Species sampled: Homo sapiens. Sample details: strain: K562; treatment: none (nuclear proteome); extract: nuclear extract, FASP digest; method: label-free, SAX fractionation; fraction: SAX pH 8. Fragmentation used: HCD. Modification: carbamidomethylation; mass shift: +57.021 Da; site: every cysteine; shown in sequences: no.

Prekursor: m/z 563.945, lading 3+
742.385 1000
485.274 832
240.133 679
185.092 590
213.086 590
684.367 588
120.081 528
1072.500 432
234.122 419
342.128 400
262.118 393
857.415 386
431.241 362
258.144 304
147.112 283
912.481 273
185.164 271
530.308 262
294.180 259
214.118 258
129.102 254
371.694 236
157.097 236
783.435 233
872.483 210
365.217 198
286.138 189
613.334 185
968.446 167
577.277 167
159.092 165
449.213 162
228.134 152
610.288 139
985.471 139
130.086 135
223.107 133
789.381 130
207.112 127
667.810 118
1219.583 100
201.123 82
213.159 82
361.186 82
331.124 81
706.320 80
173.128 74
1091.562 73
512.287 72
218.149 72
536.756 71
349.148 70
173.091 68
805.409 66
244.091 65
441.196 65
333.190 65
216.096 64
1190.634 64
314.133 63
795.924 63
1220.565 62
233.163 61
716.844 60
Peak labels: 147.112 is y1 +K; 294.180 is y2 +F; 431.241 is y3 +H; 530.308 is y4 +V; 742.385 is y6 +PD; 371.694 is y6 2+; 857.415 is y7 +D; 985.471 is y8 +Q; 1072.500 is y9 +S; 536.756 is y9 2+; 1219.583 is y10 +F; 610.288 is y10 2+; 716.844 is y12 2+ +VN; 258.144 is b3 +GSI; 129.102 is y1-H2O; 130.086 is y1-NH3; 968.446 is y8-NH3; 240.133 is b3-H2O; 331.124 is int SQD; 349.148 is int NFS; 361.186 is int VNF; 449.213 is int PDVH; 120.081 is immonium F
Peptide candidates:
* GSIVNFSQDPDVHFK, probability 99%
Molecular formula: C76H112N20O24
Backbone bonds with an ion: 10 of 14
Protein match: Clathrin heavy chain 1 (CLTC, Q00610)
Protein's organism: Homo sapiens